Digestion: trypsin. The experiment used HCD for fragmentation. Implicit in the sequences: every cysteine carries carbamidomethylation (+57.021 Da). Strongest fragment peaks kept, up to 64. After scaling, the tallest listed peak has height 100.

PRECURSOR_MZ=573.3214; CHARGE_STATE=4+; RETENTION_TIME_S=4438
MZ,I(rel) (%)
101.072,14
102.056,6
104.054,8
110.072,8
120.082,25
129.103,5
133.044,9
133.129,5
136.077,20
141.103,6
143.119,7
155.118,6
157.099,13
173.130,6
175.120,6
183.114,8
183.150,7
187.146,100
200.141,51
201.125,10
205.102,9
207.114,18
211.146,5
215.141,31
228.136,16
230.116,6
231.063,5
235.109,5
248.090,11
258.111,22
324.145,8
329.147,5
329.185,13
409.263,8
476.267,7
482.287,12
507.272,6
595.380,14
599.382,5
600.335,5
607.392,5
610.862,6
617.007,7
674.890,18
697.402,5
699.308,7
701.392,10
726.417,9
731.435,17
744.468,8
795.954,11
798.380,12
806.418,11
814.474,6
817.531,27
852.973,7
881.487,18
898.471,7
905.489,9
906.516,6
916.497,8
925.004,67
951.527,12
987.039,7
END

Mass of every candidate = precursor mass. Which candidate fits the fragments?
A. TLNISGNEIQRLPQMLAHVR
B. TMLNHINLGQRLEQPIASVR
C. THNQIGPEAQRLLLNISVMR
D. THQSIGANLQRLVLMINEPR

Choice A, TLNISGNEIQRLPQMLAHVR. b and y ions matched to peaks: 15 for A, 1 for B, 2 for C and 1 for D.

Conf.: confident, 99%
Fragment matches: immonium Q (101.072) | immonium E (102.056) | immonium M (104.054) | immonium H (110.072) | IS-CO internal (173.130) | y1 (175.120) | IS-H2O internal (183.114) | LP-CO internal (183.150) | a2 (187.146) | LN-CO internal (200.141) | IS internal (201.125) | LP internal (211.146) | b2 (215.141) | LN internal (228.136) | b3 (329.185) | y8(2+) (476.267) | y4 (482.287) | y10(2+) (610.862) | y16(3+) (617.007) | y11(2+) (674.890) | y6 (726.417) | y12(2+) (731.435) | y13(2+) (795.954) | y14(2+) (852.973) | y15(2+) (881.487) | y16-NH3(2+) (916.497) | y16(2+) (925.004) | y8 (951.527)